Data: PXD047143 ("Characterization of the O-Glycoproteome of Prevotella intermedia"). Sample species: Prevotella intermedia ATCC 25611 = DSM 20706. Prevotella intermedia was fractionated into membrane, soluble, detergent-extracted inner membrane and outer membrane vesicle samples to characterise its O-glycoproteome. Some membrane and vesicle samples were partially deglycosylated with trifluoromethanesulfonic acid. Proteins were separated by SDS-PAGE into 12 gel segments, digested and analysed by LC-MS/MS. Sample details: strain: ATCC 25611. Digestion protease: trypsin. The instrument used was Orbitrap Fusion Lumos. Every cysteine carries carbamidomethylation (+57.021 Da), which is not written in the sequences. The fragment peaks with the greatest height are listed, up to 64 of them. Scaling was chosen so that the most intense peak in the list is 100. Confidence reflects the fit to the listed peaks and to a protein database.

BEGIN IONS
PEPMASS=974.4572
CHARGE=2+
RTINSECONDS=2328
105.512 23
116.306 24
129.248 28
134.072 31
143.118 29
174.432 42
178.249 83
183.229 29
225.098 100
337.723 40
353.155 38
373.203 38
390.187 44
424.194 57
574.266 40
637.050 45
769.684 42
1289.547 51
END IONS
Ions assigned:
- b2, 225.098
- b3, 353.155
- b4, 424.194
Best match: SHQAAAIM[Oxidation]M[Oxidation]MIQNNLDK
Match probability: 25%
Could also be: SHQAAAIM[Oxidation]MM[Oxidation]IQNNLDK (25%); SHQAAAIMM[Oxidation]M[Oxidation]IQNNLDK (10%)
The site of the modification is ambiguous.
Neutral mass: 1946.900 Da